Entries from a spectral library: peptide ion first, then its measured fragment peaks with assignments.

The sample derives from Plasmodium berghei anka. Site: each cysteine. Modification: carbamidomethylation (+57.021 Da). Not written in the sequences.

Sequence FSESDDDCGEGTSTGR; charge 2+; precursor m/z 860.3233
162.0914 <8>
175.1188 <8> [y1]
178.2267 <8>
199.0713 <12> [internal SE-H2O]
204.0865 <14>
207.1127 <34> [a2]
217.0815 <9> [internal SE]
217.0973 <32> [b2-H2O]
232.1405 <18> [y2]
235.1079 <23> [b2]
259.1037 <18>
304.1141 <8> [internal SES]
333.1879 <15> [y3]
346.1398 <27> [b3-H2O]
358.1729 <9>
364.1505 <8> [b3]
420.2208 <39> [y4]
433.1209 <7> [internal SDDD]
521.2671 <13> [y5]
578.2898 <88> [y6]
707.3322 <19> [y7]
746.3422 <8> [y8-H2O]
764.3539 <81> [y8]
777.7760 <7>
786.7921 <9> [y15++]
807.4121 <23>
851.3137 <7> [parent-H2O++]
868.4835 <7>
924.3848 <75> [y9]
1039.4116 <46> [y10]
1154.4377 <54> [y11]
1256.6482 <17>
1269.4656 <60> [y12]
1280.0721 <8>
1353.1007 <11>
1356.4973 <100> [y13]
1434.1339 <13>
1467.5304 <13> [y14-H2O]
1485.5410 <33> [y14]
1572.5756 <15> [y15]
Certainty: firm

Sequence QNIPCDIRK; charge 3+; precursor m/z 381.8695
115.0864 <6>
129.1020 <14> [y1-H2O]
130.0860 <5> [y1-NH3]
133.0428 <8> [C(cam) immonium]
136.0755 <8>
141.1020 <5>
175.1187 <11>
181.0605 <10>
183.1125 <8>
198.0871 <5>
200.1391 <12> [y3-NH3++]
208.6523 <8> [y3++]
225.0979 <25> [b2-H2O]
226.0820 <16> [b2-NH3]
226.1548 <5>
230.0956 <7> [internal PC-CO]
243.1086 <6> [b2]
258.0904 <6> [internal PC]
288.2029 <23>
294.1446 <20>
303.2136 <9> [y2]
311.1712 <8>
330.6600 <14>
337.6684 <5> [y5-NH3++]
338.1820 <30> [b3-H2O]
346.1815 <11> [y5++]
373.1174 <14> [internal PCD]
375.8660 <12> [parent-H2O+++]
376.1994 <13> [parent-H2O+++ isotope]
385.2555 <6>
394.7076 <100> [y6++]
403.2300 <9>
416.2977 <42> [y3]
452.2606 <5>
531.3245 <36> [y4]
563.2603 <11>
660.3134 <10>
674.3321 <5> [y5-NH3]
691.3549 <58> [y5]
788.4077 <25> [y6]
Certainty: firm